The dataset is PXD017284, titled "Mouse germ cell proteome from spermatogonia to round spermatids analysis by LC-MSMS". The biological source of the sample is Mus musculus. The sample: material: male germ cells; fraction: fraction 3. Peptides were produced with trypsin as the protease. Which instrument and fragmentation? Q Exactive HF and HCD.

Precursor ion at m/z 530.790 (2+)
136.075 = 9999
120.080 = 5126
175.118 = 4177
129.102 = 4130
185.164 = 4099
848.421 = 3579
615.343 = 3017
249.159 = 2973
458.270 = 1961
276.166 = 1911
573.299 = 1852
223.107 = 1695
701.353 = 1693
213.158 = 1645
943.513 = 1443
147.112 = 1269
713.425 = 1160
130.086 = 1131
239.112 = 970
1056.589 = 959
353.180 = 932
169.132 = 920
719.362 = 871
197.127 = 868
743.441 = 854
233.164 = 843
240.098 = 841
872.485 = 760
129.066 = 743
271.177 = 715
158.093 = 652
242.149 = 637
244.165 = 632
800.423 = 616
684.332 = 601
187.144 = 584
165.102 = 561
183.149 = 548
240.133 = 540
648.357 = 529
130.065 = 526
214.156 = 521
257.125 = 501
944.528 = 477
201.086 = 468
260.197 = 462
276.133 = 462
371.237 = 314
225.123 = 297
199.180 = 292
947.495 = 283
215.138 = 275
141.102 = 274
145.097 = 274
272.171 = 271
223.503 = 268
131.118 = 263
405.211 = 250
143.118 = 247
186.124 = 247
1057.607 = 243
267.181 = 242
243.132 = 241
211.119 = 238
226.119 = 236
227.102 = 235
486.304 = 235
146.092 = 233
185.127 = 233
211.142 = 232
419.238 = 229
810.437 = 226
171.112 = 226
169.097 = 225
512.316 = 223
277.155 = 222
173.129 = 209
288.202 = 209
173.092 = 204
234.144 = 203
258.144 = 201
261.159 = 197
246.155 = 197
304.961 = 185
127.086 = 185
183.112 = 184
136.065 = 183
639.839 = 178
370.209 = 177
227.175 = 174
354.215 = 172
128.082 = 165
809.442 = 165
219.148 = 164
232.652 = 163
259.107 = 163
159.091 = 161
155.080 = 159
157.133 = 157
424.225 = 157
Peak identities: y1 (175.118) | y3 (371.237) | y4 (458.270) | y5 (573.299) | y6 (701.353) | y7 (848.421) | y8 (947.495) | b2 (213.158) | y1-NH3 (158.093) | y3-NH3 (354.215) | y6-NH3 (684.332) | a2 (185.164) | imm F (120.080)
Best match: LVFQDSPVR
How sure: confident
Modifications: none; Monoisotopic mass: 1059.5713 Da; Explained intensity: 31%; Bonds covered: 7 of 8; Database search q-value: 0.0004; From protein: Transmembrane protein 183 (Tmem183, Q9JJB9); Position in protein: 330-338; Order not shown by the fragments: P7-V8